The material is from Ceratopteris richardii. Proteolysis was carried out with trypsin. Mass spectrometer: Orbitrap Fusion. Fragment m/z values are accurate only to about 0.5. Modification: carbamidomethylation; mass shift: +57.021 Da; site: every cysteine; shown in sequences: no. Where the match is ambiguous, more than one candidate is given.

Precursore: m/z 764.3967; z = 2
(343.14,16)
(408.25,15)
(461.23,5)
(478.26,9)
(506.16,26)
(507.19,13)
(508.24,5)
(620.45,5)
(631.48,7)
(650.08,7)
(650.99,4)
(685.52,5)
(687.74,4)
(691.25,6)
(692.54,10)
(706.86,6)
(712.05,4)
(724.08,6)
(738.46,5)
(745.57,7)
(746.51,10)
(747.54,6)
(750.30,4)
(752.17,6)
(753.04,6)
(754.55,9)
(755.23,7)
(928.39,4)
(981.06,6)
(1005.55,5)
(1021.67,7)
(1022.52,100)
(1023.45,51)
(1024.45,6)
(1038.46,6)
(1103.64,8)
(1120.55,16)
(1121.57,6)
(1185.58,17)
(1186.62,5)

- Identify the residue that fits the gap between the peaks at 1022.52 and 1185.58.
  The two peaks differ by 163.06; this matches tyrosine (Y), residue mass 163.06.

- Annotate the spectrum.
  m/z 408.25: y3 +FNK
m/z 620.45: y5 +LV
m/z 1022.52: y9
m/z 1185.58: y10 +Y
m/z 706.86: y12^2+ +LN
m/z 343.14: b3 +DLN
m/z 506.16: b4 +Y
m/z 1120.55: b10
m/z 1005.55: y9-17
m/z 1103.64: b10-17
m/z 478.26: a4
m/z 1023.45: y9 isotope
m/z 1121.57: b10 isotope
m/z 1186.62: y10 isotope

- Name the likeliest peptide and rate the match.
  DLNYPSFALVFNK (confidence 99%)

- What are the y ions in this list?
  y3, y5, y9, y10 and y12.